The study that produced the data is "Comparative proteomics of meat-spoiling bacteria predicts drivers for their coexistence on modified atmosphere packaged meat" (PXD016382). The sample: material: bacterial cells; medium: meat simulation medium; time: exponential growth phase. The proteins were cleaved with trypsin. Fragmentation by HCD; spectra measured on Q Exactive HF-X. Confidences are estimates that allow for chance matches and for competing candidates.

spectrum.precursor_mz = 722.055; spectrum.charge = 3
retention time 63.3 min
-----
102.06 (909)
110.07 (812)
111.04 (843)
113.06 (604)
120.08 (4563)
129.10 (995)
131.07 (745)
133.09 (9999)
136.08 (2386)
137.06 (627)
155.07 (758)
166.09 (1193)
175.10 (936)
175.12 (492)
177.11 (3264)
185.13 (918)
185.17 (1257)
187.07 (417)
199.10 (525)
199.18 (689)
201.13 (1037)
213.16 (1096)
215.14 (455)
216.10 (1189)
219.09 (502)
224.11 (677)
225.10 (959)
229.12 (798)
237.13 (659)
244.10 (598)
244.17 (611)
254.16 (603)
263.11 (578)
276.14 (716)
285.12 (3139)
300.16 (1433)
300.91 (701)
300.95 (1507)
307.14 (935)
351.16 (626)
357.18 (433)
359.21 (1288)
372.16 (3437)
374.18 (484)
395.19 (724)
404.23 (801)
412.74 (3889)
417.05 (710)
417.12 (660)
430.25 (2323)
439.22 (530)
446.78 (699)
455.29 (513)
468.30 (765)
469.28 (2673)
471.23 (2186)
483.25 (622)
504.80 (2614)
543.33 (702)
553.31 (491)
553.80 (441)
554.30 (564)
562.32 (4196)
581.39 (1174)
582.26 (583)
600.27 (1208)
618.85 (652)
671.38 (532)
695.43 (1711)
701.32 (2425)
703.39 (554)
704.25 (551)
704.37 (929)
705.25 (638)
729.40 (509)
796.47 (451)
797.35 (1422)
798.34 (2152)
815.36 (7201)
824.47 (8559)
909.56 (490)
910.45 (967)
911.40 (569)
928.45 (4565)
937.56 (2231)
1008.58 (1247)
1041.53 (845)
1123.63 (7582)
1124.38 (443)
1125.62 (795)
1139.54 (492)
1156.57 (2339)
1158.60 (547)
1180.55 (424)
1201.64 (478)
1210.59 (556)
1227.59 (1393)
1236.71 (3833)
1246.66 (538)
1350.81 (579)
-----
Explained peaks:
b7+	824.47
b10+	1123.63
y7+	815.36
y8+	928.45
b10++	562.32
b7++	412.74
b11+	1236.71
y3+	372.16
y2+	285.12
b8++	469.28
b9++	504.80
y6+	701.32
y10+	1156.57
b8+	937.56
y4+	471.23
y7-NH3+	798.34
b6+	695.43
internal LAD	300.16
y7-H2O+	797.35
y11+	1227.59
y5+	600.27
internal NT	216.10
b5+	581.39
internal DL-CO	201.13
y8-H2O+	910.45
internal SH	225.10
internal LA	185.13
imm(E)	102.06
y9+	1041.53
imm(H)	110.07
b7-NH3++	404.23
internal DL	229.12
b4+	468.30
b11++	618.85
y6++	351.16
b2+	254.16
internal NE	244.10
y5-H2O+	582.26
b10-NH3++ M+1	554.30
y11-NH3+	1210.59
y10-NH3+	1139.54
b10-H2O++	553.31
internal LT	215.14
b10-NH3++	553.80
internal LNE	357.18
internal AD	187.07
Proposed peptides:
- RPLTLNELADLINTEVSHE, probability 99%
Molecular formula: C93H154N26O33
Theoretical neutral mass: 2163.1172 Da
Intensity explained: 61%
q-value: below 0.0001
Protein: Energy-coupling factor transporter ATP-binding protein EcfA2 (C122C_0223, A0A9Q3SXX6)
Position in protein: 267-285
Residues whose order the peaks leave open: R1-P2, L3-T4, H18-E19